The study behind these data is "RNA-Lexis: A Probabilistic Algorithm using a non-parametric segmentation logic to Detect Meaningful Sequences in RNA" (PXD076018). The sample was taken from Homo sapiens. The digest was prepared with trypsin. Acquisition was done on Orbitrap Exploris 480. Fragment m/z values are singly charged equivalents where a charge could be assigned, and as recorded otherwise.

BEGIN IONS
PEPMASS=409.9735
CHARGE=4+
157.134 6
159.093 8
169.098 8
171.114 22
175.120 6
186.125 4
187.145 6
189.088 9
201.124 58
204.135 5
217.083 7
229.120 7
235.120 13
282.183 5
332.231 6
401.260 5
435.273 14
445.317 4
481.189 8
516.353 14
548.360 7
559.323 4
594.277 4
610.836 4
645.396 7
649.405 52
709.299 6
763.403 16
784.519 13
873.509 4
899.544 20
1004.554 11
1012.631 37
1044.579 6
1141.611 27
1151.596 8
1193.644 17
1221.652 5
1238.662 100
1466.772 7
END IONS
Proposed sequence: AVDIPHMDIEALKK[+57.0215] - low, 60% / AVDIPHMDIEALK[+57.0215]K - very low, 15% / something else - very low, 25%
Assignments for the leading candidate:
y10: 1238.66
y9: 1141.61
b2: 171.11
y4: 516.35
y8: 1004.55
PHMD internal: 481.19
y5: 645.40
y12: 1466.77
y2: 332.23
y1: 204.14
y7: 873.51
y3: 445.32
y1-H2O: 186.13
PHMDI internal: 594.28
y10-H2O²⁺: 610.84